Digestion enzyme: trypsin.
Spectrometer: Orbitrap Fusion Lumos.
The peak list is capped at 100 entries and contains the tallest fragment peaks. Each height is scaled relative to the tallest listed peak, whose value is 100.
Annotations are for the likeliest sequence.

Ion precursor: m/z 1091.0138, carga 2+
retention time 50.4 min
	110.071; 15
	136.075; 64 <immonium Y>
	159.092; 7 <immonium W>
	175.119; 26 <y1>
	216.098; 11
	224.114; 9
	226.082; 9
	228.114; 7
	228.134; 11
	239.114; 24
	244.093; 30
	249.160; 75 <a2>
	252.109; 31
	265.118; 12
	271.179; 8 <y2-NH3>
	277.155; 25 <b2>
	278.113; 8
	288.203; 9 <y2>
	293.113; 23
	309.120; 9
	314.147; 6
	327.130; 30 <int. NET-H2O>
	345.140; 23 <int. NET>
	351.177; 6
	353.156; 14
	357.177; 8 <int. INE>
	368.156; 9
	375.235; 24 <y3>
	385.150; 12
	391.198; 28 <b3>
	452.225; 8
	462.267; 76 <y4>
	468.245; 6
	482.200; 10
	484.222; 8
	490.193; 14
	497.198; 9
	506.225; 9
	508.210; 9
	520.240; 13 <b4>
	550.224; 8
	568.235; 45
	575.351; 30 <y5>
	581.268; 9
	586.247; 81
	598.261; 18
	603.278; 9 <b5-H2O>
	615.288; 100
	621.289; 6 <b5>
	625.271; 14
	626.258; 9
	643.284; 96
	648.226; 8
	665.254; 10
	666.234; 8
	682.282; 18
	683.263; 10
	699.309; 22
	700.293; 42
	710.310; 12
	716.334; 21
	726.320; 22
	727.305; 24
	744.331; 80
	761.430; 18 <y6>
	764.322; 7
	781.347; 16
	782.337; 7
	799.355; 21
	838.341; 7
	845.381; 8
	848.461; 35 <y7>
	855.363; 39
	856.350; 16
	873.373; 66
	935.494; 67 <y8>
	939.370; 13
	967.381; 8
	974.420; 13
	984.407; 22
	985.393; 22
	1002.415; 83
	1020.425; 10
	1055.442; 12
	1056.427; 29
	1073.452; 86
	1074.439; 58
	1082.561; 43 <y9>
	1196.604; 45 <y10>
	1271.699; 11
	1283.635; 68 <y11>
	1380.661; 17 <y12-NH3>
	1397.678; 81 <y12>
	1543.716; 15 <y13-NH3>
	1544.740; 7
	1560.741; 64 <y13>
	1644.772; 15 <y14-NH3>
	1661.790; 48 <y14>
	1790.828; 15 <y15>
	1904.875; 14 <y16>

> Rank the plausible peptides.
YINETYNSNFSSWISSLR (very high)